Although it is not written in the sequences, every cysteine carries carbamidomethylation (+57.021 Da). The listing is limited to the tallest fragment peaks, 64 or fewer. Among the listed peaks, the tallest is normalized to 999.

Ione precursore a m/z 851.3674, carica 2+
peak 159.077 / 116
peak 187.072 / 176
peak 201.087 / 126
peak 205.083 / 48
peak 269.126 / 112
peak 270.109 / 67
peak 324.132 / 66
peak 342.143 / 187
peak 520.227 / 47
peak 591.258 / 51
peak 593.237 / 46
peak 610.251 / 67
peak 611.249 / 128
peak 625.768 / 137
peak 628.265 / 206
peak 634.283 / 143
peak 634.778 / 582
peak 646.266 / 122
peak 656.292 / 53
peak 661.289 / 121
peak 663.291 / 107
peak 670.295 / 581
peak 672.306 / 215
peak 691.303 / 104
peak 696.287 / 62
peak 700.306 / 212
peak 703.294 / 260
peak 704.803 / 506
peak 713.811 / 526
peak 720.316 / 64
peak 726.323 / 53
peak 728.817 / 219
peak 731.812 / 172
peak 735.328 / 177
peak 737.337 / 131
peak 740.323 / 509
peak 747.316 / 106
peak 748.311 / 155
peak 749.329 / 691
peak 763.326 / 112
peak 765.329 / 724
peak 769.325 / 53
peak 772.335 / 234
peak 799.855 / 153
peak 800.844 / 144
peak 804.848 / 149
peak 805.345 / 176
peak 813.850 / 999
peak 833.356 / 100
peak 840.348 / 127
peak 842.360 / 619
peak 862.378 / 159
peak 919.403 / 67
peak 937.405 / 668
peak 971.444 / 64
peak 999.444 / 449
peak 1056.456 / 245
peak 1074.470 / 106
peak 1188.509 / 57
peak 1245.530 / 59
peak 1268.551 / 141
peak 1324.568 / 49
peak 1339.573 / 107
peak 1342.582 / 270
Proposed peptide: TGSGGPGNHPHGPDASAEG, 99%
Mods: none
Precursor mass error: +3.7 ppm
Share of listed intensity explained: 88%
Protein: Fermitin family homolog 3 (FERMT3, Q86UX7)
Taxon: Homo sapiens
Neutral mass: 1700.720 Da
Order not shown by the fragments: P13-D14
Fragment ions:
ion	m/z
y2 +EG	205.08
y7	646.27
y8 +G	703.29
y9 +H	840.35
y10 +P	937.41
y11 +H	1074.47
y12 +N	1188.51
y13 +G	1245.53
y14 +P	1342.58
y15^2 +G	700.31
y16^2 +G	728.82
y17^2 +S	772.34
y18^2 +G	800.84
b2 +TG	159.08
b8	628.27
b9 +H	765.33
b10 +P	862.38
b11 +H	999.44
b12 +G	1056.46
b14 +PD	1268.55
b14^2	634.78
b15 +A	1339.57
b15^2	670.30
b16^2 +S	713.81
b17^2 +A	749.33
b18^2 +E	813.85
y2-H2O	187.07
y10-H2O	919.40
y14-H2O	1324.57
y15-H2O^2	691.30
y17-H2O^2	763.33
b5-H2O	342.14
b8-NH3	611.25
b9-H2O	747.32
b9-NH3	748.31
b12-NH3^2	520.23
b14-H2O^2	625.77
b15-H2O^2	661.29
b16-H2O^2	704.80
b17-H2O^2	740.32
b18-H2O^2	804.85
b18-NH3^2	805.35
a9	737.34
a11	971.44
precursor-H2O^2	842.36
int AE	201.09
int PGN	269.13
int GPD	270.11

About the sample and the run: Organism: Homo sapiens. The technique used to fragment the peptides was HCD.